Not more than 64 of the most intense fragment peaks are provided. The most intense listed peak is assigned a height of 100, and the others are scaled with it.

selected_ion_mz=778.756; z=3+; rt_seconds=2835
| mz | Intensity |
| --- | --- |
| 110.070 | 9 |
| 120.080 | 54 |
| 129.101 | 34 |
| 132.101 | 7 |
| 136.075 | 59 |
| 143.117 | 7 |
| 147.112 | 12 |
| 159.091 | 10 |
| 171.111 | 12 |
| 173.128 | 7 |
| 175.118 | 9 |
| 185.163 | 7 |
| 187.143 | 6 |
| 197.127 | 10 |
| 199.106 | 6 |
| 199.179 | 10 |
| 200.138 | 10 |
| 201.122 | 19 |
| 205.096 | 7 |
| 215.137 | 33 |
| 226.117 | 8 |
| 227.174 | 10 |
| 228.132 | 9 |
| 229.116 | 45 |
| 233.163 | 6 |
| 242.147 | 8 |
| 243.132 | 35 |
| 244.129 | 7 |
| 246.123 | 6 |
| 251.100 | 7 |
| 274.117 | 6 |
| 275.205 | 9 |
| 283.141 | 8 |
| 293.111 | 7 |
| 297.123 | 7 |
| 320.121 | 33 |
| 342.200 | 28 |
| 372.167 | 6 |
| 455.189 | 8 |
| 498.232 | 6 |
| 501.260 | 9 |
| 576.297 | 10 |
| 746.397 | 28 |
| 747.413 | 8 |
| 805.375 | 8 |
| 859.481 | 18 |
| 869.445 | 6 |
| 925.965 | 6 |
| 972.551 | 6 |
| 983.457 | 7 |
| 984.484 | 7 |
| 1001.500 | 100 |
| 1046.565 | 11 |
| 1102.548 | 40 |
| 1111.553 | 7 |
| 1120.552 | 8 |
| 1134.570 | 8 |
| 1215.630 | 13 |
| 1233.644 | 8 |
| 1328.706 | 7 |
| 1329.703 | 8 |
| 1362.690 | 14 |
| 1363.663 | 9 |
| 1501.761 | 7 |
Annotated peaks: y1 +K = 147.112; y2 +K = 275.205; y5 +GED = 576.297; y7 +GL = 746.397; y8 +L = 859.481; y12 = 1329.703; y14 +GD = 1501.761; y16²⁺ +HV = 869.445; y20²⁺ = 1046.565; b2 +IE = 243.132; b11 = 1134.570; b12 +V = 1233.644; b13 +E = 1362.690; y1-H2O = 129.101; y4-H2O = 501.260; b12-H2O = 1215.630; a2 = 215.137; GLG internal = 228.132; AGI internal = 242.147; VEI internal = 342.200; imm(H) = 110.070
Ranking:
1. IEAGIIHVGDEVEILGLGEDKK (almost certain)
Elemental formula: C103H172N26O35; Matched intensity: 34%; Stretches of unproven order: I1-E2, A3-I6, H7-V8, G9-D10, G16-L17, G18-D20

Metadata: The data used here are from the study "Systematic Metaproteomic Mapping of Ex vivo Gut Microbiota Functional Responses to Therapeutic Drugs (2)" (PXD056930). The sample: organism: human gut metagenome; material: feces (ex vivo cultured gut microbiota). Enzymatic digestion was performed using trypsin. The mass spectrometer used was Orbitrap Exploris 480, with HCD as the fragmentation method.